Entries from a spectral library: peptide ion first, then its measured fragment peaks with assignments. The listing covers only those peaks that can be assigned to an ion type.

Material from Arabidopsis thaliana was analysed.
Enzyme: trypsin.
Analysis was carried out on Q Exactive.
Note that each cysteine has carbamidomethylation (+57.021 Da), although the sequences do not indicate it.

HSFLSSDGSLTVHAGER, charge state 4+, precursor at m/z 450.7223
372.161 683 <b3>
432.222 638 <y4>
441.746 237 <y8^2>
457.258 190 <a4>
485.245 318 <b4>
513.773 388 <y10^2>
554.283 343 <b5-H2O>
569.275 999 <y5>
668.348 524 <y6>
769.393 943 <y7>
882.485 106 <y8>
Estimated confidence: near certain

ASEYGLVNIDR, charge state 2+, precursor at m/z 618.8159
517.269 287 <y4>
616.341 400 <y5>
729.426 199 <y6>
786.444 999 <y7>
949.512 663 <y8>
1078.552 160 <y9>
Estimated confidence: near certain